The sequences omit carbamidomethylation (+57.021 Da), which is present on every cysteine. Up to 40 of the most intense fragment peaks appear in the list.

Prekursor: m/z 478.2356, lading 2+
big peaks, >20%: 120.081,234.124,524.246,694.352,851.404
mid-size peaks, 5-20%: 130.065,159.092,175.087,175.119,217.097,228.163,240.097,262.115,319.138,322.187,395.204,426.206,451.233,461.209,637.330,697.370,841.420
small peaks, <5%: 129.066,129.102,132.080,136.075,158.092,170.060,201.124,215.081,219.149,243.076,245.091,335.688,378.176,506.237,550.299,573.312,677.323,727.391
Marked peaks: y1 at 175.119, y3 at 395.204, y4 at 524.246, y5 at 637.330, y6 at 694.352, y7 at 841.420, b2 at 262.115, b3 at 319.138, y1-NH3 at 158.092, y3-NH3 at 378.176, y4-H2O at 506.237, y6-NH3 at 677.323, b2-NH3 at 245.091, a2 at 234.124, F immonium at 120.081, Y immonium at 136.075
Candidates:
1) NFGLEGYR: 0.99
Modified residues: none
Monoisotopic mass: 954.4559 Da
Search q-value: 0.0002
Taxon: Equus caballus
Observed mass: 954.457 Da
Order not fixed by the main ion series: G6-Y7

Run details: Origin (species): Equus caballus. Ejaculates separated into seminal plasma and sperm pellet; proteins digested and analysed by Vanquish nanoLC with Orbitrap Exploris 240 in DDA mode; Sequest HT search against horse UniProt proteome, 1% FDR. Recorded for this sample: material: spermatozoa (semen pellet). Protease: trypsin. Dissociation method: HCD.